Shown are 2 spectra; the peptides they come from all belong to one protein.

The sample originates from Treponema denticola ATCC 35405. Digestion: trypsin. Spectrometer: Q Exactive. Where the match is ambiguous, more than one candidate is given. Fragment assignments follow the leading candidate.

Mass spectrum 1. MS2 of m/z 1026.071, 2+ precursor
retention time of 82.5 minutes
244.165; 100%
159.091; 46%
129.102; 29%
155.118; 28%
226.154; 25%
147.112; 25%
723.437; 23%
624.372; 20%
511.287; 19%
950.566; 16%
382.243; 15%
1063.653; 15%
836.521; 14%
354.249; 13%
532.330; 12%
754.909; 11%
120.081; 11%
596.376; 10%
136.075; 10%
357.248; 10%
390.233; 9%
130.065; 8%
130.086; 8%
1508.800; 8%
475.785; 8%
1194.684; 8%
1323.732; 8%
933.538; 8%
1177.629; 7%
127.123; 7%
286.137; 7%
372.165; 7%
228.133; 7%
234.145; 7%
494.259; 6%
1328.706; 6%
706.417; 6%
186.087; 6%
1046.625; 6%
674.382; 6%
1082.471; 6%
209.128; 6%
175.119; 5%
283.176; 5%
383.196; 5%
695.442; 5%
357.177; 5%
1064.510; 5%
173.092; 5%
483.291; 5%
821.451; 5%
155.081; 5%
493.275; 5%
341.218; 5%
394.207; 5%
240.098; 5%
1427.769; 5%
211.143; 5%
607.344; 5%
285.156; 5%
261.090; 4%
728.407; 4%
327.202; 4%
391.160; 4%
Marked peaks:
m/z 147.11: y1 +K
m/z 244.17: y2 +P
m/z 357.25: y3 +I
m/z 728.41: y6 +QGW
m/z 1328.71: y11
m/z 1427.77: y12 +V
m/z 155.12: b1 +[+26.0157]-K
m/z 226.15: b2 +A
m/z 283.18: b3 +G
m/z 382.24: b4 +V
m/z 511.29: b5 +E
m/z 624.37: b6 +I
m/z 723.44: b7 +V
m/z 836.52: b8 +L
m/z 950.57: b9 +N
m/z 475.79: b9^2+
m/z 1063.65: b10 +L
m/z 532.33: b10^2+
m/z 1194.68: b11 +M
m/z 1323.73: b12 +E
m/z 1508.80: b14 +QG
m/z 754.91: b14^2+
m/z 129.10: y1-H2O
m/z 130.09: y1-NH3
m/z 209.13: b2-NH3
m/z 493.28: b5-H2O
m/z 494.26: b5-NH3
m/z 607.34: b6-NH3
m/z 706.42: b7-NH3
m/z 933.54: b9-NH3
m/z 1046.63: b10-NH3
m/z 127.12: a1
m/z 354.25: a4
m/z 483.29: a5
m/z 596.38: a6
m/z 695.44: a7
m/z 186.09: internal-QG
m/z 211.14: internal-IP
m/z 228.13: internal-LN
m/z 261.09: internal-ME
m/z 286.14: internal-GVE
m/z 327.20: internal-VLN
m/z 341.22: internal-LNL
m/z 357.18: internal-AGVE
m/z 372.17: internal-QGW
m/z 159.09: Imm-W
Leading candidate: [+26.0157]-KAGVEIVLNLMEQGWIPK
Assignment confidence: 0.85
Alternatives: another sequence or form (0.15)

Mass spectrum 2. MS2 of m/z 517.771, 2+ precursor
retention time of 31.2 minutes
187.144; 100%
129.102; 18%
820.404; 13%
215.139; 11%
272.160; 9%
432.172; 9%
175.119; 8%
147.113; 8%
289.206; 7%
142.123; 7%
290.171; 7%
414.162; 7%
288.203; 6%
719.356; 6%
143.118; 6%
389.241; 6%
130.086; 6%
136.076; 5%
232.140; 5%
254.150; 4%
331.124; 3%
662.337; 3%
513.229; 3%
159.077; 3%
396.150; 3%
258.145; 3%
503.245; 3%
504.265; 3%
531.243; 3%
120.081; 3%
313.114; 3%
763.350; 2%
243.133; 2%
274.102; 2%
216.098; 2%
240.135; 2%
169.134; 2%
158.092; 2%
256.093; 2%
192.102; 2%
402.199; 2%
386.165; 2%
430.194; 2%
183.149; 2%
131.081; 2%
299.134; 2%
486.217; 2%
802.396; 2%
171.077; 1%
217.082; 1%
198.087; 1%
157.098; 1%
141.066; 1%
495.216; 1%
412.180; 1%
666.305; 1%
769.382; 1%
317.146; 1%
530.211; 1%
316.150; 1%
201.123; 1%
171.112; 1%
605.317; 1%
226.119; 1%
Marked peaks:
m/z 147.11: y1 +K
m/z 290.17: y2 +E[+14.0157]
m/z 389.24: y3 +V
m/z 504.27: y4 +D
m/z 605.32: y5 +T
m/z 662.34: y6 +G
m/z 719.36: y7 +G
m/z 820.40: y8 +T
m/z 215.14: b2 +TI
m/z 129.10: y1-H2O
m/z 130.09: y1-NH3
m/z 272.16: y2-H2O
m/z 802.40: y8-H2O
m/z 187.14: a2
m/z 131.08: internal-TG-CO
m/z 141.07: internal-TG-H2O
m/z 159.08: internal-TG
m/z 198.09: internal-TGG-H2O
m/z 216.10: internal-TGG
m/z 217.08: internal-TD
m/z 243.13: internal-VE[+14.0157]
m/z 256.09: internal-GTD-H2O
m/z 274.10: internal-GTD
m/z 316.15: internal-TDV
m/z 317.15: internal-TGGT
m/z 331.12: internal-GGTD
Leading candidate: TITGGTDVE[+14.0157]K
Assignment confidence: 0.90
Alternatives: none found

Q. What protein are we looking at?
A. Oligopeptide/dipeptide ABC transporter, periplasmic peptide-binding protein, putative (TDE_0985, Q73P15).

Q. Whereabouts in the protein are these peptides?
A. TITGGTDVEK (299-308), KAGVEIVLNLMEQGWIPK (475-492).

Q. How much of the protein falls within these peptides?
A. Together they cover 28 out of 645 residues (4%).